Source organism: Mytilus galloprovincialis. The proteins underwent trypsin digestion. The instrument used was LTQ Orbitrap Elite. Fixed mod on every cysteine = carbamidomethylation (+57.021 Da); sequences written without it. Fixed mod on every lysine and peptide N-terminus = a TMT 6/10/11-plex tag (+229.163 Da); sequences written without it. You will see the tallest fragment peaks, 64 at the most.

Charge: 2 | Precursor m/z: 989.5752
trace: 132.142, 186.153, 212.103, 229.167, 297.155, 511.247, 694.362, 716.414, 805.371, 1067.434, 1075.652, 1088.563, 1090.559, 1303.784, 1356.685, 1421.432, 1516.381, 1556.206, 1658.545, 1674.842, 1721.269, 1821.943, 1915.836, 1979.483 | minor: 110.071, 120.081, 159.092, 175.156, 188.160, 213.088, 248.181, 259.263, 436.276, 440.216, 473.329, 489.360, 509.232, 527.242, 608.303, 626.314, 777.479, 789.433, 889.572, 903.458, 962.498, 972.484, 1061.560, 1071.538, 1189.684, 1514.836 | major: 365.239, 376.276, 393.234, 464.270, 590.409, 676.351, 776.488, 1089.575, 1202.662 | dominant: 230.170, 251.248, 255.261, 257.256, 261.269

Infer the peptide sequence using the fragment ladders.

The 2+ precursor ion, m/z 989.5752, has neutral mass 1977.136 Da.

y-ion series, C-terminus onward, starting at 19.018 (water plus a proton):
y1 376.276: +357.258 = K(+229.16)
y2 489.360: +113.084 = L/I
y3 590.409: +101.049 = T
y4 776.488: +186.079 = W
y5 889.572: +113.084 = L/I
Subtracting the last y ion from MH+: 1088.57 = an unassigned stretch

The b series goes from the N-terminus, and its starting value is a proton (1.007):
b1 393.234: +392.227 = Y with the terminal +229.16
b2 464.270: +71.036 = A
b4 676.351: +212.081 = possibly D + P (order not shown)
b5 789.433: +113.082 = L/I
b? 1089.575: +300.142 = possibly H + Y, or N + W (order not shown)
b? 1202.662: +113.087 = L/I

These singly charged ions give only part of the sequence: YA<gap 212.081>L<gap 300.142>LWTLK. L = Leu or Ile.

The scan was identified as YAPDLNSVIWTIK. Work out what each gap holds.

PD weighs 212.080, for the gap of 212.081.
NSV weighs 300.143, for the gap of 300.142.
The peptide's calculated mass is 1977.134 Da.

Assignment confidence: 99%
Peak annotations: y1 = 376.276 | y2 = 489.360 | y3 = 590.409 | y4 = 776.488 | y5 = 889.572 | b1 = 393.234 | b2 = 464.270 | b4 = 676.351 | b5 = 789.433 | b8 = 1089.575 | b9 = 1202.662 | a1 = 365.239 | a2 = 436.276 | int. PDLN = 440.216 | int. PDLNSV = 626.314 | imm W = 159.092 | whole tag = 230.170